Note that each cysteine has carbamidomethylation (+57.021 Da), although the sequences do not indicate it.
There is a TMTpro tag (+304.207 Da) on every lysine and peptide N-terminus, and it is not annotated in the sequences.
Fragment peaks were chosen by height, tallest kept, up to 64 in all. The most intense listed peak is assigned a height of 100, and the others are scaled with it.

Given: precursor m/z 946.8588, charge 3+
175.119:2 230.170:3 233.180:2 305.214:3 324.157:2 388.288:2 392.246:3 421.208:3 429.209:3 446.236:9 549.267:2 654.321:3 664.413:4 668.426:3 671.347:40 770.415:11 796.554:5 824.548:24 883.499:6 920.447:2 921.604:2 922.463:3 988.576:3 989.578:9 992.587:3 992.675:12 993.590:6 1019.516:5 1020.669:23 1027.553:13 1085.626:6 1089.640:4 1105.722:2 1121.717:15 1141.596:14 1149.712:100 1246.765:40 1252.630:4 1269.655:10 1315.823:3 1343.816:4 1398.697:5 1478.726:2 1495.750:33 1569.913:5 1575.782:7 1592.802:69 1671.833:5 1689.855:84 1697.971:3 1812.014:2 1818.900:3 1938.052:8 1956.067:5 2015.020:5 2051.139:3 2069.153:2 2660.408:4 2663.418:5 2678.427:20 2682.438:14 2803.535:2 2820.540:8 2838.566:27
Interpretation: SKPVEPPPEQNGSIVPQPSSR (99%)
Mods: only the fixed ones
Chemical formula: C112[13C]14H206N30[15N]4O39
Calculated monoisotopic mass: 2837.5533 Da
Precursor mass error: +0.5 ppm
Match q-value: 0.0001
Protein's organism: Rattus norvegicus
Residues whose order the peaks leave open: G12-S13, P16-Q17, P18-S20
Ion assignments:
- y1, 175.12
- y4, 446.24
- y6, 671.35
- y7, 770.42
- y8, 883.50
- y10, 1027.55
- y11, 1141.60
- y12, 1269.66
- y13, 1398.70
- y14, 1495.75
- y15, 1592.80
- y16, 1689.86
- y17, 1818.90
- y19, 2015.02
- b1, 392.25
- b2, 824.55
- b3, 921.60
- b4, 1020.67
- b5, 1149.71
- b6, 1246.77
- b7, 1343.82
- b9, 1569.91
- b10, 1697.97
- b11, 1812.01
- b13, 1956.07
- b14, 2069.15
- y4-NH3, 429.21
- y6-NH3, 654.32
- y12-NH3, 1252.63
- y14-NH3, 1478.73
- y15-NH3, 1575.78
- y16-H2O, 1671.83
- b13-H2O, 1938.05
- b14-H2O, 2051.14
- a2, 796.55
- a4, 992.68
- a5, 1121.72
- a7, 1315.82
- parent, 2838.57
- EPP internal, 324.16
- EPPP internal, 421.21
- PPPEQ internal, 549.27
- tag ion, 305.21

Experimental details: Sample from Rattus norvegicus. Recorded for this sample: material: hippocampus; time: aged (70 weeks old at start); tmt mix: ethanol gavage and water gavage rats; fraction: 3. The protease here was trypsin. Instrument used: Q Exactive HF.